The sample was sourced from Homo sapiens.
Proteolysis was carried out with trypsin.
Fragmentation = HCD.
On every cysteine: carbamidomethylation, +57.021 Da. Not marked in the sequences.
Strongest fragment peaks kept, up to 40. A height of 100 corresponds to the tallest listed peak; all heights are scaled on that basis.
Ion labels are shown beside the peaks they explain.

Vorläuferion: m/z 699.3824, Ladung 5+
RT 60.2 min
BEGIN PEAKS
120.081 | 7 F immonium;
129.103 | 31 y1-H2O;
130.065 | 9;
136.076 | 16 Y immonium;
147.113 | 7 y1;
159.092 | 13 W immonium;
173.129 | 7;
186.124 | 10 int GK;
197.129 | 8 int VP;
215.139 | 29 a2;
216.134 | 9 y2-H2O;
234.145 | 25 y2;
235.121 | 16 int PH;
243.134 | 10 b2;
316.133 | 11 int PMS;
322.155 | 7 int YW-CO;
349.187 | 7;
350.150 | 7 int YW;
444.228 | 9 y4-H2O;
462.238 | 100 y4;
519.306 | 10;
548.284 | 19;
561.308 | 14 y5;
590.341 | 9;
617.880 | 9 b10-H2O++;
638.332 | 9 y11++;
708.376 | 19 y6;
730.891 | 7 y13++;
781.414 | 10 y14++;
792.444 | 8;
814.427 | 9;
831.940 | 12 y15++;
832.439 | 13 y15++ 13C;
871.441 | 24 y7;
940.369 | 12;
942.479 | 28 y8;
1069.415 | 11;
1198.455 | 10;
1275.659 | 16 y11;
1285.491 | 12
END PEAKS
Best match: EILKERELKIYWGTATTGKPHVAYFVPMSK 90%
Mass error: +3.3 ppm; Share of listed intensity explained: 79%; Bonds covered: 12 of 29; Protein: Tyrosine--tRNA ligase, cytoplasmic (YARS1, P54577); Location: 29-58; Measured neutral mass: 3491.876 Da; Residues the ladder does not order: E1-I2, L3-A15, G18-K19, P20-V22, P27-M28